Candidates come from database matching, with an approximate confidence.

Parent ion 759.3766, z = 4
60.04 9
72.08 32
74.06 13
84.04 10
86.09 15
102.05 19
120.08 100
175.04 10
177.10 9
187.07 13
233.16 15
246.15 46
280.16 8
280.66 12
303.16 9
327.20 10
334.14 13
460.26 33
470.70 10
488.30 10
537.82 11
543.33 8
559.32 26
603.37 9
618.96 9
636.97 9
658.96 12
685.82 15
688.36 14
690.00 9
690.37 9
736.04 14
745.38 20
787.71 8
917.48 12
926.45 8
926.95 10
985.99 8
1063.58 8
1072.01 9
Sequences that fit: {"LFVGGLSFGTDDQSLKDAFSGFGEVVDAR": "90%"}
Mass error: +1.7 ppm
Share of listed intensity explained: 60%
Ions assigned:
- immonium S, 60.04
- immonium V, 72.08
- immonium L/I, 86.09
- immonium F, 120.08
- int. DA, 187.07
- a2, 233.16
- y2, 246.15
- y5++, 280.16
- int. VGGL, 327.20
- y4, 460.26
- y5, 559.32
- y6, 688.36
- y7, 745.38
- y22+++, 787.71
- b18++, 926.45
- b18++ isotope, 926.95
- b21++, 1072.01

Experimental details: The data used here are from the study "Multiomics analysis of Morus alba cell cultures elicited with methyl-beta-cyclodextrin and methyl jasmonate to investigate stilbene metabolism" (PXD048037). Biological source: Morus alba. Experimental condition: material: suspension culture cells; extract: total protein, phenol extraction, tryptic digest; treatment: control (unelicited); time: 72 h. Digested with trypsin. Mass spectrometer 6550 iFunnel Q-TOF LC/MS, fragmentation CID.